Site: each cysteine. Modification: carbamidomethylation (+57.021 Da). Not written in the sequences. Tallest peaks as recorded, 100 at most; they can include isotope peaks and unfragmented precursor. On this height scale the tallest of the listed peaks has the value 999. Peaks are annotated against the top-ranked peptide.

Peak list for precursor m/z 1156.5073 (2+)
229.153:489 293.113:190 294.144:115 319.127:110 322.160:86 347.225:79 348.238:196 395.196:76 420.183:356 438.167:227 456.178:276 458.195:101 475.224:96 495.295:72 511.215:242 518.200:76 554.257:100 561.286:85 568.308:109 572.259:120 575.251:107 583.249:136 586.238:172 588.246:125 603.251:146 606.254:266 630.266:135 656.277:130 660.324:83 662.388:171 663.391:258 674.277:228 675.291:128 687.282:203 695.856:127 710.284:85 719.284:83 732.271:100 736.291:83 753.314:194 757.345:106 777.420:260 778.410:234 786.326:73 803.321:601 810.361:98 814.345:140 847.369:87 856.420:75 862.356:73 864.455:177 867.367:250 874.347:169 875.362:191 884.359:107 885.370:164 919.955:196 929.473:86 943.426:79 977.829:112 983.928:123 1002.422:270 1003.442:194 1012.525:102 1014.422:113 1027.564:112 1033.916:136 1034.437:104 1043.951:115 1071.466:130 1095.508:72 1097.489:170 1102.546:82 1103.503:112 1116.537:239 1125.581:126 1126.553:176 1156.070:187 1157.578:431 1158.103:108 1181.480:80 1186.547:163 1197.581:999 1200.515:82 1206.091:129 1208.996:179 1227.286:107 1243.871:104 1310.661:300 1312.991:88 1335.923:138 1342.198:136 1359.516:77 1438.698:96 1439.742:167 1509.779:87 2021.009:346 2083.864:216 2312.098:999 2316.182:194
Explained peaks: [(229.153, "y2 +PL"), (293.113, "b2 +EY"), (606.254, "b5 +ANQ"), (753.314, "b6 +F"), (884.359, "b7 +M"), (2083.864, "b17"), (1095.508, "y10-H2O"), (588.246, "b5-H2O"), (736.291, "b6-NH3"), (1181.480, "b9-H2O")]
First choice: EYANQFMWEYSTNYGQAPL [0.75]

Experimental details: Origin (species): Homo sapiens. Digestion was done with trypsin. Instrument used: timsTOF Pro. These are deconvoluted peaks, so an ion of higher charge, the precursor included, can appear at its 1+ m/z.